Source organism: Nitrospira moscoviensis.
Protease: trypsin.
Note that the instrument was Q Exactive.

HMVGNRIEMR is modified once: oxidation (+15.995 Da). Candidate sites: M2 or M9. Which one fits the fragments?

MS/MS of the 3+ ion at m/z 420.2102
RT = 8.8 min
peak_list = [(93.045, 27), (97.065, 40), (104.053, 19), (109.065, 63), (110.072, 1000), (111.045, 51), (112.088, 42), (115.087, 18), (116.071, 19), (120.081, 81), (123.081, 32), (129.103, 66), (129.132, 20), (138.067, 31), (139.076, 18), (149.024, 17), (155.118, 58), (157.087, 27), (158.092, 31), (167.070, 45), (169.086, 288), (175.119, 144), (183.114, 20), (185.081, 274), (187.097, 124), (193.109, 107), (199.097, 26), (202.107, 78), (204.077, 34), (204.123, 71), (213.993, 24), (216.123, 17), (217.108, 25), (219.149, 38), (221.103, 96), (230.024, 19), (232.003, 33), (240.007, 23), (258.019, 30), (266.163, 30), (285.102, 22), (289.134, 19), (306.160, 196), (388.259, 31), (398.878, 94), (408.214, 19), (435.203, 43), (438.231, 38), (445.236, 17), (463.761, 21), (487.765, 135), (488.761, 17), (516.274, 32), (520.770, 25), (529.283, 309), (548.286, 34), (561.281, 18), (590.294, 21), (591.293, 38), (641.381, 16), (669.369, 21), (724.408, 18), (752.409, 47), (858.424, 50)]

The site is M2, and the peptide is written HM(+15.99)VGNRIEMR. What is seen for y2 at 306.160, y3 at 435.203 and y8(2+) at 487.765 fits M2 and does not fit M9.

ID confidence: firm, 99%
Peak identities: 175.119 y1 +R; 306.160 y2 +M; 435.203 y3 +E; 548.286 y4 +I; 438.231 y7(2+) +GNR; 487.765 y8(2+) +V; 561.281 y9(2+) +M(+15.99); 285.102 b2 +HM(+15.99); 158.092 y1-17; 289.134 y2-17; 858.424 y7-17; 529.283 y9-64(2+); 221.103 b2-64; 398.878 p-64(3+); 104.053 imm M; 110.072 imm H; 112.088 imm R-17